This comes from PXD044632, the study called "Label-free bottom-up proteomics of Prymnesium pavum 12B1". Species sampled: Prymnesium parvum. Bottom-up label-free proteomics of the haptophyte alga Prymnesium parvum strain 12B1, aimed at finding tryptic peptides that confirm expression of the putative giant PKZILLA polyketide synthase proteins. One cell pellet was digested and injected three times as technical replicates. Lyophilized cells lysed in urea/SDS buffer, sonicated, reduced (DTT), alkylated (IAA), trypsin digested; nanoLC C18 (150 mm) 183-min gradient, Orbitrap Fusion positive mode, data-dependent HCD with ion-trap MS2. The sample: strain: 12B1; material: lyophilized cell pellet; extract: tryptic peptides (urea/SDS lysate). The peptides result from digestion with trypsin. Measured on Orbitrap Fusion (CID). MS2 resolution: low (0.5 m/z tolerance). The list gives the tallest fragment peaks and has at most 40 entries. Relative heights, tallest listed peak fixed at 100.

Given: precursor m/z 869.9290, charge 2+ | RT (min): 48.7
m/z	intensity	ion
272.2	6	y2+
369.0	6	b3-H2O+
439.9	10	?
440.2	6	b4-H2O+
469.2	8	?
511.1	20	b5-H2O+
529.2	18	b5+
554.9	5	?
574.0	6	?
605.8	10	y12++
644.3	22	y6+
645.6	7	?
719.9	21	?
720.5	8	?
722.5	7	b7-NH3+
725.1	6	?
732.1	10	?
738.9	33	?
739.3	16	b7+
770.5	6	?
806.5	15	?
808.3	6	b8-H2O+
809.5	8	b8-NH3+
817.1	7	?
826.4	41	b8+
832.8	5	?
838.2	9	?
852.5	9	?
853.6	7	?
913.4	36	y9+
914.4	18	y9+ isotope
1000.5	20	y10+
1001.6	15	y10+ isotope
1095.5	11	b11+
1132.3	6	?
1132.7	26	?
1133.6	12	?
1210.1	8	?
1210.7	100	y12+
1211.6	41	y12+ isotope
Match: EQEAAPLSPATPSSTPR, 90%
Share of listed intensity explained: 64%; Bond coverage: 5 of 16; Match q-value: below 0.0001; Protein: Uncharacterized protein (AB1Y20_019345, A0AB34JSF4); Order taken from the database: E1-A5, P6-L7, P9-T11, P12-T15, P16-R17